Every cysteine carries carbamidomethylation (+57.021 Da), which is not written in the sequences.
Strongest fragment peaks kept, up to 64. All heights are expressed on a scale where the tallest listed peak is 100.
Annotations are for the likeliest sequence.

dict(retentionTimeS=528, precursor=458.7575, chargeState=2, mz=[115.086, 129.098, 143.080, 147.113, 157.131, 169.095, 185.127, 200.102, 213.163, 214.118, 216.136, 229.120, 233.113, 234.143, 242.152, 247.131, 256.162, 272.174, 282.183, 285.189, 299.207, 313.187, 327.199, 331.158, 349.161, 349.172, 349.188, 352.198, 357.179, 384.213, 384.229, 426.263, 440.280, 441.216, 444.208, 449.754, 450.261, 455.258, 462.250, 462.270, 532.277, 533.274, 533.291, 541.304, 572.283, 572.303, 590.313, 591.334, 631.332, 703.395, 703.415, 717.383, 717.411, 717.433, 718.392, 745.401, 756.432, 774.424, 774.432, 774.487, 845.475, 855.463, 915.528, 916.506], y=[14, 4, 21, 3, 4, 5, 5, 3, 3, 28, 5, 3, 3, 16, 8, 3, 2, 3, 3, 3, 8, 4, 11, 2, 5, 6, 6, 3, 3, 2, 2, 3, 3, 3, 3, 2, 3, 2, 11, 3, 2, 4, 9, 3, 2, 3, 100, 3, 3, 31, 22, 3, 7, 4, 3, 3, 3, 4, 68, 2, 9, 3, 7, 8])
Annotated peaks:
y1 +K: 147.113
y2 +S: 234.143
y3 +D: 349.172
y4 +L: 462.250
y5 +A: 533.291
y6 +G: 590.313
y7 +L: 703.395
y7++: 352.198
y8 +A: 774.432
y9 +A: 845.475
b2 +AA: 143.080
b3 +A: 214.118
b4 +L: 327.199
b5 +G: 384.229
b6 +A: 455.258
y2-H2O: 216.136
y3-H2O: 331.158
y6-H2O: 572.303
y8-H2O: 756.432
a2: 115.086
a4: 299.207
precursor-H2O++: 449.754
precursor: 916.506
int AL-CO: 157.131
int AL: 185.127
int AALG: 313.187
Match: AAALGALDSK
Posterior probability: 99%
Chemical formula: C39H69N11O14
Precursor error: -2.3 ppm
Explained intensity: 71%
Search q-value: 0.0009
Observed mass: 915.500 Da

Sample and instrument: Origin (species): Pseudomonas syringae. Proteolysis was carried out with trypsin. These spectra were measured on TripleTOF 5600.